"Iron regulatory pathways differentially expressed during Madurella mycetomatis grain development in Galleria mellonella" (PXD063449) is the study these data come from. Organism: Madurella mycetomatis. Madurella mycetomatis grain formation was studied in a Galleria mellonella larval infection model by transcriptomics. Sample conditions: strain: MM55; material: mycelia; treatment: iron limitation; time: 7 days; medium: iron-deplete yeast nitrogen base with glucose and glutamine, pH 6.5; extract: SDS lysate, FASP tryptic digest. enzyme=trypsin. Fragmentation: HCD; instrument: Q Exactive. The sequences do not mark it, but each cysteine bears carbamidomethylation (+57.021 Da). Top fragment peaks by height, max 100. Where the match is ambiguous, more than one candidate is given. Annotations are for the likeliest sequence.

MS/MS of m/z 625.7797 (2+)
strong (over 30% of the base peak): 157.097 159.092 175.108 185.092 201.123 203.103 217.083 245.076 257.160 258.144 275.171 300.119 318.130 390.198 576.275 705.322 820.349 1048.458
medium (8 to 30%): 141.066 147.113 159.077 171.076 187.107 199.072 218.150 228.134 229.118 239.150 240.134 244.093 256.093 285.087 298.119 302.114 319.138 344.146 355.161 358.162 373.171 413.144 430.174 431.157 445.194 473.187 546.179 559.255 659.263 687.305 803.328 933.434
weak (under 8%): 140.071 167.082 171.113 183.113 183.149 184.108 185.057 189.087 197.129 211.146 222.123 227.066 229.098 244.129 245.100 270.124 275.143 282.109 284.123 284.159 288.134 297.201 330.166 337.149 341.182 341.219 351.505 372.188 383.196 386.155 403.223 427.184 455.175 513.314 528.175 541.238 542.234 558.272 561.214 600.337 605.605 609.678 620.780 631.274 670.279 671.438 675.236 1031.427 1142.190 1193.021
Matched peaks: 147.113 [y1 +K]; 275.171 [y2 +Q]; 390.198 [y3 +D]; 576.275 [y4 +W]; 705.322 [y5 +E]; 820.349 [y6 +D]; 933.434 [y7 +I]; 1048.458 [y8 +D]; 203.103 [b2 +TT]; 318.130 [b3 +D]; 257.160 [y2-H2O]; 258.144 [y2-NH3]; 372.188 [y3-H2O]; 373.171 [y3-NH3]; 558.272 [y4-H2O]; 559.255 [y4-NH3]; 687.305 [y5-H2O]; 803.328 [y6-NH3]; 1031.427 [y8-NH3]; 185.092 [b2-H2O]; 300.119 [b3-H2O]; 175.108 [a2]; 189.087 [internal TD-CO]; 199.072 [internal TD-H2O]; 201.123 [internal DI-CO]; 217.083 [internal TD]; 227.066 [internal DE-H2O]; 229.118 [internal DI]; 244.093 [internal DQ]; 245.076 [internal DE]; 302.114 [internal WD]; 330.166 [internal TDI]; 344.146 [internal DID]; 358.162 [internal IDE]; 413.144 [internal DEW-H2O]; 430.174 [internal WDQ]; 431.157 [internal DEW]; 445.194 [internal TDID]; 473.187 [internal DIDE]; 546.179 [internal DEWD]; 159.092 [imm. W]
Rank 1: TTDIDEWDQK, probability 99%
Precursor mass error: -1.1 ppm | Matched intensity: 74% | Cleavages seen: 8 of 9 | Protein: E3 ubiquitin ligase complex SCF subunit (MMYC01_207076, A0A175VVS4) | Residues: 87-96 | Taxon: Madurella mycetomatis | Observed mass: 1249.545 Da | Order taken from the database: none